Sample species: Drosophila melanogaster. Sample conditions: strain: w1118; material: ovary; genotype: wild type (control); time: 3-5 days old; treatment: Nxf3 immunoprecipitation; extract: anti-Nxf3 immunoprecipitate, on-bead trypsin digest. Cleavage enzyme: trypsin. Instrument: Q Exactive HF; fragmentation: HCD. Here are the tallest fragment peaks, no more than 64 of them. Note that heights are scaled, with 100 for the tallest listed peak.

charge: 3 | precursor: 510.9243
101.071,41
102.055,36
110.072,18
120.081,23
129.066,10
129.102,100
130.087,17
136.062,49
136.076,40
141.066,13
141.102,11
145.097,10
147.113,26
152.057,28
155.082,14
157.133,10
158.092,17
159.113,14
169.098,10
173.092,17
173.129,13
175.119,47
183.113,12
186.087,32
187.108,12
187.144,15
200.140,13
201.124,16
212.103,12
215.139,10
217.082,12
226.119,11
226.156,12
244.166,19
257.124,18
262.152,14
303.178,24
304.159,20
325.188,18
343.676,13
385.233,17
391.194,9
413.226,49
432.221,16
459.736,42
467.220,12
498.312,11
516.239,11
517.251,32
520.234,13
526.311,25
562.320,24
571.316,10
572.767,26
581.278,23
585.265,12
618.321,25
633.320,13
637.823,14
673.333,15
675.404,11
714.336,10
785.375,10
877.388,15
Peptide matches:
1. RANALQN(+0.98)ELEESR [0.95]
PTMs: deamidation on N7; Error: +5.0 ppm; Bond coverage: 8 of 12; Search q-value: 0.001
What each peak is:
101.071,41 = imm Q
102.055,36 = imm E
110.072,18 = ?
120.081,23 = ?
129.066,10 = ?
129.102,100 = ?
130.087,17 = ?
136.062,49 = ?
136.076,40 = ?
141.066,13 = ?
141.102,11 = ?
145.097,10 = ?
147.113,26 = ?
152.057,28 = ?
155.082,14 = ?
157.133,10 = ?
158.092,17 = y1-NH3+
159.113,14 = ?
169.098,10 = ?
173.092,17 = ?
173.129,13 = ?
175.119,47 = y1+
183.113,12 = ?
186.087,32 = ?
187.108,12 = ?
187.144,15 = ?
200.140,13 = ?
201.124,16 = ?
212.103,12 = ?
215.139,10 = ?
217.082,12 = ?
226.119,11 = ?
226.156,12 = ?
244.166,19 = ?
257.124,18 = ?
262.152,14 = y2+
303.178,24 = ?
304.159,20 = ?
325.188,18 = ?
343.676,13 = ?
385.233,17 = a4+
391.194,9 = y3+
413.226,49 = b4+
432.221,16 = ?
459.736,42 = ?
467.220,12 = ?
498.312,11 = a5+
516.239,11 = ?
517.251,32 = ?
520.234,13 = y4+
526.311,25 = b5+
562.320,24 = ?
571.316,10 = ?
572.767,26 = ?
581.278,23 = ?
585.265,12 = ?
618.321,25 = ?
633.320,13 = y5+
637.823,14 = ?
673.333,15 = ?
675.404,11 = ?
714.336,10 = ?
785.375,10 = ?
877.388,15 = y7+